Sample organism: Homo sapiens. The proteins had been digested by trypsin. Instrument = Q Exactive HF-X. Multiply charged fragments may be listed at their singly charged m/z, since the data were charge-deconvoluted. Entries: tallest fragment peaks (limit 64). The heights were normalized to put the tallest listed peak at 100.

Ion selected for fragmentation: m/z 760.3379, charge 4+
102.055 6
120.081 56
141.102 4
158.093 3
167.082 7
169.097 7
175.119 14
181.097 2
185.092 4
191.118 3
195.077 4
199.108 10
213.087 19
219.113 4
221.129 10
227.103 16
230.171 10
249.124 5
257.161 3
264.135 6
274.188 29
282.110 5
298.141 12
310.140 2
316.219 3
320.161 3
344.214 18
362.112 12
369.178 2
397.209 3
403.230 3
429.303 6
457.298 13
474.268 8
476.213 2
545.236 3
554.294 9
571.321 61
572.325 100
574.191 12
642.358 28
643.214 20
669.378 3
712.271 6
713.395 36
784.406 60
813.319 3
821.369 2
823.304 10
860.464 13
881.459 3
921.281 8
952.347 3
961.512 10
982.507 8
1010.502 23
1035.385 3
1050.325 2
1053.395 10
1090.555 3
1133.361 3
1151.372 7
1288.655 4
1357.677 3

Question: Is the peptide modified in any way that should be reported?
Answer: Yes, namely a TMT 6/10/11-plex tag on the N-terminus, phosphorylation on S10 and phosphorylation on S13.

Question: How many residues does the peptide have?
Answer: 25 amino acid residues.

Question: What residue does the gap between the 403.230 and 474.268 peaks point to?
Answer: The distance between the peaks is 71.038, which fits the residue mass of alanine (A), 71.037.

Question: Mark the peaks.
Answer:
- 102.055: immonium E
- 120.081: immonium F
- 141.102: int(AP-CO)
- 158.093: y1-NH3
- 169.097: int(AP)
- 175.119: y1
- 181.097: int(PT-H2O)
- 185.092: int(DP-CO)
- 191.118: int(FA-CO)
- 199.108: int(PT)
- 213.087: int(DP)
- 219.113: int(FA)
- 221.129: int(TF-CO)
- 227.103: int(PE)
- 230.171: intact tag
- 249.124: int(TF)
- 257.161: y2-NH3
- 274.188: y2
- 298.141: int(PAE)
- 310.140: int(PDP)
- 316.219: a1
- 320.161: int(TFA)
- 344.214: b1
- 362.112: int(PPS(ph))
- 369.178: int(APAE)
- 397.209: int(PAEV)
- 403.230: y3
- 429.303: a2
- 457.298: b2
- 474.268: y4
- 554.294: y5-NH3
- 571.321: y5
- 572.325: b3
- 574.191: int(PPS(ph)PD)
- 642.358: y6
- 669.378: b4
- 713.395: y7
- 784.406: b5
- 860.464: y8
- 881.459: b6
- 961.512: y9
- 982.507: a7
- 1010.502: b7
- 1090.555: y10
- 1288.655: y12
- 1357.677: y13-H3PO4

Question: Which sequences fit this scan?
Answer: (tmt)-NLDPDPEPPS(ph)PDS(ph)PTETFAAPAEVR (0.98)

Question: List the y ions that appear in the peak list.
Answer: y1, y2, y3, y4, y5, y6, y7, y8, y9, y10 and y12.